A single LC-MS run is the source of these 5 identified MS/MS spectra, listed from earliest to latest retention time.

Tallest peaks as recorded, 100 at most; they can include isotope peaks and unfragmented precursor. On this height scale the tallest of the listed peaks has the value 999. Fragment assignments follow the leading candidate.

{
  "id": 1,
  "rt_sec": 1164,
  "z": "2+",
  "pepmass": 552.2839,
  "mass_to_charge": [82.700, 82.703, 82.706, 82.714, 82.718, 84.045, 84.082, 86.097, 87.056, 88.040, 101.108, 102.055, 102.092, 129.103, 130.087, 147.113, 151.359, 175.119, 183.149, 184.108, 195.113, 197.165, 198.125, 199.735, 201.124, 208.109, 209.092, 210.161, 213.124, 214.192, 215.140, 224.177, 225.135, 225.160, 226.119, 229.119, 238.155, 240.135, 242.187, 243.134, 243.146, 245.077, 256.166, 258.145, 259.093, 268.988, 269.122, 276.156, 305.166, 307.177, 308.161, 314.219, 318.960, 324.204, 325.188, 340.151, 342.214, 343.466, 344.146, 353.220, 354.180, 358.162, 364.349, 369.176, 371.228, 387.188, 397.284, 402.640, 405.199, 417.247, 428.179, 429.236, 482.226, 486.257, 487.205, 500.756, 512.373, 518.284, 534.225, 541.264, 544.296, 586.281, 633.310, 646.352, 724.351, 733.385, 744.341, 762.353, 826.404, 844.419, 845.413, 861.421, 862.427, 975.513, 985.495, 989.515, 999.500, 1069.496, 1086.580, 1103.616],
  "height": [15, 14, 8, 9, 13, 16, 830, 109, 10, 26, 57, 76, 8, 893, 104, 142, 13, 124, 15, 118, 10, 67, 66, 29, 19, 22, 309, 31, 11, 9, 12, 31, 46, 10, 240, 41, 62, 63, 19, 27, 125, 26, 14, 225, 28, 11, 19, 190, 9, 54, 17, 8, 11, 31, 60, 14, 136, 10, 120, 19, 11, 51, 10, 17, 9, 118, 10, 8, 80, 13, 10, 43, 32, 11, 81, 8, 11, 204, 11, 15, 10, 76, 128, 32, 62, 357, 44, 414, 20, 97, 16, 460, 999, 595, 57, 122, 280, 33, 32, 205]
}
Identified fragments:
- y1 +K, 147.113
- y2 +E, 276.156
- y3 +E, 405.199
- y4 +I, 518.284
- y5 +D, 633.310
- y6 +E, 762.353
- y7 +V, 861.421
- y8 +K, 989.515
- b2 +NK, 243.146
- b3 +V, 342.214
- b5 +ED, 586.281
- y1-H2O, 129.103
- y1-NH3, 130.087
- y2-H2O, 258.145
- y3-H2O, 387.188
- y6-H2O, 744.341
- y8-H2O^2, 486.257
- b2-H2O, 225.135
- b2-NH3, 226.119
- b3-H2O, 324.204
- b3-NH3, 325.188
- a1, 87.056
- a3, 314.219
- internal EDI-H2O, 340.151
- internal VED, 344.146
- internal EDI, 358.162
- internal EDIE, 487.205
- imm(E-H2O), 84.045
- imm(K-NH3), 84.082
- imm(L/I), 86.097
- imm(D), 88.040
- imm(K), 101.108
- imm(E), 102.055
Leading candidate: NKVEDIEEK
How sure: very high
Other candidates: -
Precursor mass error: +2.4 ppm
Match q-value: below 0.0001
Protein match: Uncharacterized protein (FUT82_10905, A0A0B7GVF9)
Neutral mass: 1102.553 Da
Apparently also in the isolation window: KLESQTIER (2+, m/z 552.31): y1 175.119, b2 242.187, b3 371.228, y3 417.247, y5 646.352, y6 733.385, y7 862.427, y8 975.513

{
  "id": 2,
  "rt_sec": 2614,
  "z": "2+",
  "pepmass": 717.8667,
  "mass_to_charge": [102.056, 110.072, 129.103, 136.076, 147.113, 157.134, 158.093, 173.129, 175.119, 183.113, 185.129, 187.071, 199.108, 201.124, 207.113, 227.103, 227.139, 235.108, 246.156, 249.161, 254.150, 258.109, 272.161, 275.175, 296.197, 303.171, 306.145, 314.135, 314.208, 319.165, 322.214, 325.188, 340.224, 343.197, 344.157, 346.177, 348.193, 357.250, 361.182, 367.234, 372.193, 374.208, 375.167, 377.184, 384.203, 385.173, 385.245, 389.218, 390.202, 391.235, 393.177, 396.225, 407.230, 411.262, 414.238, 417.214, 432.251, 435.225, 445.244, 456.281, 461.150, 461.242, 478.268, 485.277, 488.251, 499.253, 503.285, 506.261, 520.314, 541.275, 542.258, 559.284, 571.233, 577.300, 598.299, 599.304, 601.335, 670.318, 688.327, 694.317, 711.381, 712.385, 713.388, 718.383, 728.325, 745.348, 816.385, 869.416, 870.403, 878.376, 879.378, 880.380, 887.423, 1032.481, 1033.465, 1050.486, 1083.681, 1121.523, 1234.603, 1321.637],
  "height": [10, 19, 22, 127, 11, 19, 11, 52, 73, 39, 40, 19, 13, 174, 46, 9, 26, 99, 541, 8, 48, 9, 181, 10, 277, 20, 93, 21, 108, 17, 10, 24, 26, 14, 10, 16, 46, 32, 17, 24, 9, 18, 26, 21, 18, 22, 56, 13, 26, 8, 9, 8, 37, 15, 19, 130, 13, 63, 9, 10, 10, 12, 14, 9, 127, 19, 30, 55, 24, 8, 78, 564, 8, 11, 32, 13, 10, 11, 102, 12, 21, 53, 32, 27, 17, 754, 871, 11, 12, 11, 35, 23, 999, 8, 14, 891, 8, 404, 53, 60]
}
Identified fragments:
- y1 +R, 175.119
- y2 +A, 246.156
- y3 +D, 361.182
- y5 +PT, 559.284
- y6 +E, 688.327
- y7 +G, 745.348
- y8 +A, 816.385
- y9 +A, 887.423
- y10 +Y, 1050.486
- y11 +A, 1121.523
- y12 +L, 1234.603
- y13 +S, 1321.637
- b2 +IS, 201.124
- b3 +L, 314.208
- b4 +A, 385.245
- y1-NH3, 158.093
- y3-NH3, 344.157
- y5-H2O, 541.275
- y5-NH3, 542.258
- y6-H2O, 670.318
- y7-NH3, 728.325
- y9-H2O, 869.416
- y9-NH3, 870.403
- y10-H2O, 1032.481
- y10-NH3, 1033.465
- b2-H2O, 183.113
- b3-H2O, 296.197
- b4-H2O, 367.234
- b6-H2O, 601.335
- a2, 173.129
- a4, 357.250
- internal LA-CO, 157.134
- internal LA, 185.129
- internal GE, 187.071
- internal PT, 199.108
- internal AY-CO, 207.113
- internal EP, 227.103
- internal AY, 235.108
- internal SLA-H2O, 254.150
- internal AGE, 258.109
- internal SLA, 272.161
- internal AYA, 306.145
- internal PTD, 314.135
- internal LAY, 348.193
- internal AYAA, 377.184
- internal GEPT, 385.173
- internal SLAY, 435.225
- imm(E), 102.056
- imm(Y), 136.076
Leading candidate: ISLAYAAGEPTDAR
How sure: very high
Other candidates: -
Precursor mass error: +2.6 ppm
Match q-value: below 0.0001
Protein match: 2-hydroxyacyl-CoA dehydratase subunit D (fldB, A0A0B7GS50)
Neutral mass: 1433.719 Da

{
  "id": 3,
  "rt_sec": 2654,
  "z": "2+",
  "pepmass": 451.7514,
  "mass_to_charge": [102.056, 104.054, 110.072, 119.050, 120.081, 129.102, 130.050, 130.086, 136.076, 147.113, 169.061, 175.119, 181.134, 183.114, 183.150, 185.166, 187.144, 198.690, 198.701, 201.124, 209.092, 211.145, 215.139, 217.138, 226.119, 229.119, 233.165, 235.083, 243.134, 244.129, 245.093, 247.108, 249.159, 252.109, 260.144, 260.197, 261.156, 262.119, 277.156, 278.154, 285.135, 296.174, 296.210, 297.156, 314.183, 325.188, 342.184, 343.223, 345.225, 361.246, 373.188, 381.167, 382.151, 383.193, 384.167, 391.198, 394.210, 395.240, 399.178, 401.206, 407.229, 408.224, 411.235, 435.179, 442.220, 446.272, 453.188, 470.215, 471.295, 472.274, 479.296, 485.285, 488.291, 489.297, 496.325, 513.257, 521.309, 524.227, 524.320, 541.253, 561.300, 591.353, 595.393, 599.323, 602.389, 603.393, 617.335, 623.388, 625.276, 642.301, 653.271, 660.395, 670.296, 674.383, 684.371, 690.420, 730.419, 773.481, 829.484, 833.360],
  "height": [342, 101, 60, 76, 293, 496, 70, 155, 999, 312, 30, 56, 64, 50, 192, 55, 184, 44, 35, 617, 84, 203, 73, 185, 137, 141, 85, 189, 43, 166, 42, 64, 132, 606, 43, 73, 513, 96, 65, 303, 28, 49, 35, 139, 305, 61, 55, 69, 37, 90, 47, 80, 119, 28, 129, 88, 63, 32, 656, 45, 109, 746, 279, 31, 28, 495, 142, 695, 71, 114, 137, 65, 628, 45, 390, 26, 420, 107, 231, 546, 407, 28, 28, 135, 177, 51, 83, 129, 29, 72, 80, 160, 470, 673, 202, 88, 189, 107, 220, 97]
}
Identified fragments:
- y1 +R, 175.119
- y3 +GI, 345.225
- y4 +T, 446.272
- y5 +D, 561.300
- y6 +I, 674.383
- b2 +DI, 229.119
- a2, 201.124
Leading candidate: DIIDTGIR
How sure: high
Other candidates: -
Precursor mass error: +1.5 ppm
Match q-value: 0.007
Protein match: Diadenylate cyclase (dacA, A0A0B7GTL5)
Neutral mass: 901.488 Da
Apparently also in the isolation window: NHFAAEYIFNK (3+, m/z 451.89): y1 147.113, b2 252.109, y2 261.156, b3 399.178, y3 408.224, b4 470.215, y4 521.309, b5 541.253, b6 670.296, y5 684.371, b7 833.360

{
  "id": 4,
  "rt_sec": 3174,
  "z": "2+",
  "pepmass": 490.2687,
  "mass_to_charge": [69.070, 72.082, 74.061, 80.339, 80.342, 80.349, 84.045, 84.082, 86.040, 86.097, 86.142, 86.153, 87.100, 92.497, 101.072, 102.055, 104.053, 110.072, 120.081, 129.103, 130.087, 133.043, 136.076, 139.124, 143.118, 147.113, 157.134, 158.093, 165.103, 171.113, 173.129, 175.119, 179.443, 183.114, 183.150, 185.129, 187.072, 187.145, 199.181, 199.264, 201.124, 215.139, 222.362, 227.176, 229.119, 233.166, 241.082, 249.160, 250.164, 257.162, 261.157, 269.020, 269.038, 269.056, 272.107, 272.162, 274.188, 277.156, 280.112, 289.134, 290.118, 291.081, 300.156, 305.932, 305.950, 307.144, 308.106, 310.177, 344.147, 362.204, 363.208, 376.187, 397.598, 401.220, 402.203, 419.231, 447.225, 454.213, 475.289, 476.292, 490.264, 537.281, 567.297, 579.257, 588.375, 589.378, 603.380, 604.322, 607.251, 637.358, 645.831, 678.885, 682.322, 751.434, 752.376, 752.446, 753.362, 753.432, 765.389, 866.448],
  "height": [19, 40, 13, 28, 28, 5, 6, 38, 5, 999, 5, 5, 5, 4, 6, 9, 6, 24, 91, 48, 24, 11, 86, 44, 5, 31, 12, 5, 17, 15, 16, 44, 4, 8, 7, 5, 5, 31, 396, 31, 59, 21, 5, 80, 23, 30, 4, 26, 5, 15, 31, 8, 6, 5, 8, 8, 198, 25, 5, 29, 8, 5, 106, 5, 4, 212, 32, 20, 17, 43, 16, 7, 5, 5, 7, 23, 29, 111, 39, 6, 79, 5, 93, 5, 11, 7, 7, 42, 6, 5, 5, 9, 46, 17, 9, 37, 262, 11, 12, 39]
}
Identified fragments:
- y1 +K, 147.113
- y2 +C[Carbamidomethyl], 307.144
- y3 +F, 454.213
- y4 +L, 567.297
- y5 +D, 682.322
- y6 +A, 753.362
- y7 +I, 866.448
- b2 +II, 227.176
- y1-H2O, 129.103
- y1-NH3, 130.087
- y2-H2O, 289.134
- y2-NH3, 290.118
- a2, 199.181
- internal IA-CO, 157.134
- internal IA, 185.129
- internal AD, 187.072
- internal DL-CO, 201.124
- internal DL, 229.119
- internal FC[Carbamidomethyl]-CO, 280.112
- internal IAD, 300.156
- internal FC[Carbamidomethyl], 308.106
- internal DLF, 376.187
- internal ADLF, 447.225
- imm(K-NH3), 84.082
- imm(L/I), 86.097
- imm(F), 120.081
- imm(C(cam)), 133.043
- imm(L/I) iso1, 87.100
Leading candidate: IIADLFC[Carbamidomethyl]K
How sure: very high
Other candidates: -
Precursor mass error: +2.0 ppm
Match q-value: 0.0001
Neutral mass: 978.523 Da
Apparently also in the isolation window: LLYLITGGK (2+, m/z 489.31): y3 261.157, y4 362.204, y5 475.289, y6 588.375, y7 751.434

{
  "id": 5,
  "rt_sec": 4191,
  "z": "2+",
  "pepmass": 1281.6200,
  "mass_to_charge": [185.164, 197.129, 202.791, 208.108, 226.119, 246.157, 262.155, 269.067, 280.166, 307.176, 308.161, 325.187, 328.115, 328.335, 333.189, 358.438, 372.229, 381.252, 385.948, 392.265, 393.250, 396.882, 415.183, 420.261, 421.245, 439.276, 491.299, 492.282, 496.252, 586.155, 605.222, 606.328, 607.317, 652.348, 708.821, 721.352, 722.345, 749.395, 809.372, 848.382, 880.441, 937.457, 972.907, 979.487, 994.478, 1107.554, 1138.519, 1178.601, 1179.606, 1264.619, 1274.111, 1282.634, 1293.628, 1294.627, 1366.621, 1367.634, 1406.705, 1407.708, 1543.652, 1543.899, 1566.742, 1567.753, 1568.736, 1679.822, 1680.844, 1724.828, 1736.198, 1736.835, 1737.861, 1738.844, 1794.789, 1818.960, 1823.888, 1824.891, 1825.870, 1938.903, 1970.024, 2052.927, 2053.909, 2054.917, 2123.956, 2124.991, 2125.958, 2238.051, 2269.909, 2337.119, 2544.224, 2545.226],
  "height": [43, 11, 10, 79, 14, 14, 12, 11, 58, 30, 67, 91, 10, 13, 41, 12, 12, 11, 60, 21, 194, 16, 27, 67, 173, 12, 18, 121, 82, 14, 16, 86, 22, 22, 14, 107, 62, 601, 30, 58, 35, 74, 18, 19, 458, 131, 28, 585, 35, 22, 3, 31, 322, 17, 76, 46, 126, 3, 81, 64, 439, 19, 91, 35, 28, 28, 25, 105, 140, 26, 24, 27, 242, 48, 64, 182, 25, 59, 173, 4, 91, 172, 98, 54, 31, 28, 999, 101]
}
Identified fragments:
- y2 +AR, 246.157
- y3 +S, 333.189
- y4 +Y, 496.252
- y6 +GV, 652.348
- y7 +P, 749.395
- y8 +M, 880.441
- y9 +G, 937.457
- y10 +G, 994.478
- y11 +L, 1107.554
- y12 +A, 1178.601
- y13 +D, 1293.628
- y14 +I, 1406.705
- y15 +C[Carbamidomethyl], 1566.742
- y16 +I, 1679.822
- y17 +G, 1736.835
- y18 +S, 1823.888
- y19 +D, 1938.903
- y21 +AD, 2124.991
- y22 +I, 2238.051
- y23 +V, 2337.119
- b2 +QP, 226.119
- b3 +V, 325.187
- b2-H2O, 208.108
- b3-H2O, 307.176
- b3-NH3, 308.161
- b4-H2O, 420.261
- b4-NH3, 421.245
- b5-H2O, 491.299
- b5-NH3, 492.282
- b6-H2O, 606.328
- b6-NH3, 607.317
- b7-H2O, 721.352
- b7-NH3, 722.345
- b8-NH3, 809.372
- b11-H2O, 1138.519
- b13-H2O, 1366.621
- internal PV, 197.129
- internal PVIA, 381.252
- internal IADD, 415.183
- y12 iso1, 1179.606
- y13 iso1, 1294.627
- b13-H2O iso1, 1367.634
- y14 iso1, 1407.708
- y15 iso1, 1567.753
- y18 iso1, 1824.891
Leading candidate: QPVIADDSGIC[Carbamidomethyl]IDALGGMPGVYSAR
How sure: very high
Other candidates: -
Precursor mass error: +0.0 ppm
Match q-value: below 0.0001
Protein match: dITP/XTP pyrophosphatase (rdgB, A0A0B7GS41)
Neutral mass: 2561.225 Da

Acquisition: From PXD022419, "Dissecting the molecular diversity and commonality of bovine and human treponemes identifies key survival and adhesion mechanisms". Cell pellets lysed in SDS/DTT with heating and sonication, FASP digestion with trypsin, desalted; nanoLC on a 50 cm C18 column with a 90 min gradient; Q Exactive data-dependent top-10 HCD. The sample: organism: Treponema phagedenis; material: cell pellet. Cleavage enzyme: trypsin. Spectra were acquired on Q Exactive.